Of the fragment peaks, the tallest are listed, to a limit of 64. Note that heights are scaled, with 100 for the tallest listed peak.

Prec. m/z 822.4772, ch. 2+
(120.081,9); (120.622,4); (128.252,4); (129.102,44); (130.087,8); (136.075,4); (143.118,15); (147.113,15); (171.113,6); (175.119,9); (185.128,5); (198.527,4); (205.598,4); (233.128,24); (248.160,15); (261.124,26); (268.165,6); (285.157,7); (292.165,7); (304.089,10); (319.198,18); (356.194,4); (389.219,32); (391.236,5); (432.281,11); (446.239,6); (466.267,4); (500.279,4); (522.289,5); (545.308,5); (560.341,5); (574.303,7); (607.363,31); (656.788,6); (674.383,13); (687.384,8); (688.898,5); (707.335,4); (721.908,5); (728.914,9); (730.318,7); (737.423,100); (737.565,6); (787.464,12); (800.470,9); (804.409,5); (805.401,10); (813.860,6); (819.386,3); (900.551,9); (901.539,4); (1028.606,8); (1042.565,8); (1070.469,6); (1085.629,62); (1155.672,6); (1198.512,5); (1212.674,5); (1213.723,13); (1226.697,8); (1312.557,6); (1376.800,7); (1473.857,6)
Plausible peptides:
1. GIPYKGQILNQIATK - 99%
Mods: none
Formula: C75H126N20O21
Error: -0.5 ppm
Intensity explained: 74%
Bond coverage: 13 of 14
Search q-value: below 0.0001
Measured neutral mass: 1642.940 Da
Residues whose order the peaks leave open: G1-I2
Interpreted peaks: 737.423 = y13++; 1085.629 = y10+; 129.102 = y1-H2O+; 389.219 = PYK internal; 607.363 = y11++; 261.124 = PY internal; 233.128 = PY-CO internal; 319.198 = y3+; 248.160 = y2+; 147.113 = y1+; 143.118 = a2+; 674.383 = y6+; 1213.723 = y11+; 787.464 = y7+; 432.281 = y4+; 728.914 = y13-NH3++; 900.551 = y8+; 130.087 = y1-NH3+; 1028.606 = y9+; 687.384 = PYKGQI internal; 1376.800 = y12+; 292.165 = YK internal; 268.165 = b3+; 446.239 = PYKG internal; 171.113 = b2+; 688.898 = y12++; 1212.674 = b11+; 560.341 = y5+; 185.128 = IA internal; 136.075 = immonium Y; 356.194 = LNQ internal

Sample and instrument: Species sampled: Maribacter sp. MAR_2009_72. Sample details: strain: MAR_2009_72 (DSM 29384); material: cells; medium: HaHa_100V with 0.3 g/L casamino acids; treatment: galactose; dose: 2 g/L; time: harvest at OD600 0.25. Protein cleavage by trypsin. The spectra come from Q Exactive HF, and fragmentation was by HCD.